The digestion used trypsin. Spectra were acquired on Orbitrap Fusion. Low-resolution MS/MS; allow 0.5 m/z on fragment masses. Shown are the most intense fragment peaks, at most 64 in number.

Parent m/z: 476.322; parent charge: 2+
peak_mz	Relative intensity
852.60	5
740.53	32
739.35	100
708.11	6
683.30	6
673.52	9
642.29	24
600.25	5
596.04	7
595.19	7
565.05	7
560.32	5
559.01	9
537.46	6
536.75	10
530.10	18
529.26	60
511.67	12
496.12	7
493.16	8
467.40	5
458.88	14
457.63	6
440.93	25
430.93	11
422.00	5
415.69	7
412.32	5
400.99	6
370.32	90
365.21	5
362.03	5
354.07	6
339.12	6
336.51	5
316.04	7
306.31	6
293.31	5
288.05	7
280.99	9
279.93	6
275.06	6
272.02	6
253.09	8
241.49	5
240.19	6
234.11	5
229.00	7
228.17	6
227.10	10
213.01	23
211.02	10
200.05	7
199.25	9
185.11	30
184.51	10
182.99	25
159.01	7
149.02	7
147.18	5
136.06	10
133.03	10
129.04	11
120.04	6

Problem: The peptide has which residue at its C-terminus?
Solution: Arginine [R].

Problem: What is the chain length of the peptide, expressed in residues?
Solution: Residue count: 8.

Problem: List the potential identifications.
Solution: IVPLQLLR (confidence 99%)

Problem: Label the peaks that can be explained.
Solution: 185.11 a2 | 213.01 b2 | 288.05 y2 | 370.32 y6(2+) | 529.26 y4 | 530.10 y4 13C | 642.29 y5 | 739.35 y6 | 740.53 y6 13C

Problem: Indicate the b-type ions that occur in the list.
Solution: b2.

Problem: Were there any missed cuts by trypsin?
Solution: Missed sites: 0.

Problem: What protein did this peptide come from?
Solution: PNUTSDm protein (PNUTS, Q70HU3, Drosophila melanogaster), residues 4 to 11.

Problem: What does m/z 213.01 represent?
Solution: m/z 213.01 corresponds to b2, i.e. the first 2 residues (IV), charge 1+.